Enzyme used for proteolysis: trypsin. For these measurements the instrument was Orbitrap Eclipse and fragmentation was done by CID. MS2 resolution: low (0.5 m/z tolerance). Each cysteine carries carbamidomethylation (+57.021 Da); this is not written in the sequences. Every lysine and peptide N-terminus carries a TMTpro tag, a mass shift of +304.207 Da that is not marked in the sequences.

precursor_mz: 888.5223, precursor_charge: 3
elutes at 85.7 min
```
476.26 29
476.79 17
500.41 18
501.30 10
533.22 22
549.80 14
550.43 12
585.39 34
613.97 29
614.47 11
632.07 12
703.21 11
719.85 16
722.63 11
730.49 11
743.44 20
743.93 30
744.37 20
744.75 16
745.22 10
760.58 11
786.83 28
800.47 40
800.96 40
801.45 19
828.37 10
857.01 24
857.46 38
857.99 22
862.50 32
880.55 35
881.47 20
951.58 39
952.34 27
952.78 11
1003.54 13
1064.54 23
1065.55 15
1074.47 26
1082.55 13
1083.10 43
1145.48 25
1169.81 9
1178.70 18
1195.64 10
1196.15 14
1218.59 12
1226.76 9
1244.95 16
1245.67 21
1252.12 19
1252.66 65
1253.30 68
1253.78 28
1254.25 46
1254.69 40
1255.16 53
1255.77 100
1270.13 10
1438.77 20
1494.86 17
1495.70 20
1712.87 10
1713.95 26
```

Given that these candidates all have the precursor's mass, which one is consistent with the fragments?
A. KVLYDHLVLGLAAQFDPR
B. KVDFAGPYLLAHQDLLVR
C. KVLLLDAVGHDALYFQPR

Candidate B, KVDFAGPYLLAHQDLLVR.

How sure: 0.99
Identified fragments: 476.26 [b3++ or y8++], 500.41 [y4], 533.22 [y9++], 549.80 [b4++], 585.39 [b5++], 613.97 [b6++], 719.85 [y12++], 743.44 [y6], 743.93 [b8++], 800.96 [b9++], 857.01 [y15++ or b10++], 862.50 [y7-H2O], 880.55 [y7], 881.47 [y7 isotope], 951.58 [y8], 1064.54 [y9], 1065.55 [y9 isotope], 1083.10 [b14++], 1169.81 [b5], 1196.15 [b16++], 1226.76 [b6], 1245.67 [b17++], 1494.86 [y13], 1712.87 [y15 or b10]